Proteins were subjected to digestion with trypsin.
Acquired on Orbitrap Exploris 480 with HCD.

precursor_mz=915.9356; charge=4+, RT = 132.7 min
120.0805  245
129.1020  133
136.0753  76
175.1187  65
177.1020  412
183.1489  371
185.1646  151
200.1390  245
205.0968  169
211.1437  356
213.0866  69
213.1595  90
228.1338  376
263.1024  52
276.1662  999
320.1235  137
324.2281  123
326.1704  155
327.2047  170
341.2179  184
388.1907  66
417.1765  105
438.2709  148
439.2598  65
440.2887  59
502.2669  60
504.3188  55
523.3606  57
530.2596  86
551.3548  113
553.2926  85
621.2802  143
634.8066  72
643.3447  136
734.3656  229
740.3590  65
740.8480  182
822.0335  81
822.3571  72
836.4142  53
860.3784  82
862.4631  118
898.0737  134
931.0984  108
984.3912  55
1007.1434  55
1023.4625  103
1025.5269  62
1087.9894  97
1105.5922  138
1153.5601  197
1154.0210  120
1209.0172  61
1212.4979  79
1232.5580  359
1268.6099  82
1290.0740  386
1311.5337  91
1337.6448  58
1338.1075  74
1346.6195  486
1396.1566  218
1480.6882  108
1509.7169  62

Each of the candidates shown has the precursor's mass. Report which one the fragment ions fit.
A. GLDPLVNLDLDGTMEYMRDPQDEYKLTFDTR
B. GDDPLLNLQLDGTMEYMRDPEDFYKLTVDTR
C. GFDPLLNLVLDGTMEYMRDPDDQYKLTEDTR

C fits best. Matched ions (b and y): 2 for A, 2 for B and 22 for C.

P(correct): 0.99
Assigned peaks: 120.0805 imm(F), 136.0753 imm(Y), 175.1187 y1, 177.1020 a2, 183.1489 internal PL-CO, 185.1646 internal LV-CO, 200.1390 internal LN-CO, 205.0968 b2, 211.1437 internal PL, 213.0866 internal DP, 213.1595 internal LV, 228.1338 internal LN, 263.1024 internal FD, 276.1662 y2, 320.1235 b3, 324.2281 internal PLL, 326.1704 internal DPL, 327.2047 internal NLV, 341.2179 internal LLN, 417.1765 b4, 438.2709 internal PLLN, 440.2887 internal LNLV, 502.2669 a5, 530.2596 b5, 551.3548 internal PLLNL, 621.2802 y5, 634.8066 y10^2, 643.3447 b6, 734.3656 y6, 740.3590 b7-NH3, 740.8480 y12^2, 822.0335 y20^3, 860.3784 y21^3, 862.4631 y7, 898.0737 y22^3, 931.0984 y23^3, 1023.4625 y16^2, 1025.5269 y8, 1087.9894 y17^2, 1232.5580 y20^2, 1268.6099 y10, 1480.6882 y12